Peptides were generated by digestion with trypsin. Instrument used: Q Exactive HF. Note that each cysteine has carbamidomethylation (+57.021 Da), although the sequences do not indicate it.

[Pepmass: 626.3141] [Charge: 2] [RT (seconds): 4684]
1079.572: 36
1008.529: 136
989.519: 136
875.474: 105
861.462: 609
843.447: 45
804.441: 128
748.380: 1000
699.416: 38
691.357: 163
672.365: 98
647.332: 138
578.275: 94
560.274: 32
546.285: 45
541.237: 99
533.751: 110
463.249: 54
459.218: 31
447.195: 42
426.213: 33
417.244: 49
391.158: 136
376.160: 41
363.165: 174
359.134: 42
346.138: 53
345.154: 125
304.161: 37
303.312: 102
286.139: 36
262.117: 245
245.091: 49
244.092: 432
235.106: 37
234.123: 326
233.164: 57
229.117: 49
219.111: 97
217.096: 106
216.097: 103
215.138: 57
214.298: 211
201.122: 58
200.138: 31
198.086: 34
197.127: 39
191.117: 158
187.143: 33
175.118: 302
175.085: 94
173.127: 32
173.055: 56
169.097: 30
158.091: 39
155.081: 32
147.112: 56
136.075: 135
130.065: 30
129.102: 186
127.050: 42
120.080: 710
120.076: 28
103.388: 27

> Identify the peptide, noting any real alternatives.
GDAFITTEIER
Confidence: confident, 99%

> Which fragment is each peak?
748.380 (y(6)); 120.080 (imm(F)); 861.462 (y(7)); 244.092 (b(3)); 175.118 (y(1)); 363.165 (a(4)); 191.117 (internal AF-CO); 647.332 (y(5)); 391.158 (b(4)); 1008.529 (y(8)); 216.097 (a(3)); 219.111 (internal AF); 215.138 (internal IT); 173.055 (b(2)); 417.244 (y(3)); 843.447 (y(7)-H2O); 546.285 (y(4)); 197.127 (internal IT-H2O); 158.091 (y(1)-NH3); 304.161 (y(2)); 1079.572 (y(9)); 187.143 (internal IT-CO)
Further peaks fit a co-eluting peptide: NFNALLDNTTK (2+), giving 147.112 (y(1)); 262.117 (b(2)); 376.160 (b(3)); 447.195 (b(4)); 463.249 (y(4)); 578.275 (y(5)); 691.357 (y(6)); 804.441 (y(7)); 875.474 (y(8)); 989.519 (y(9))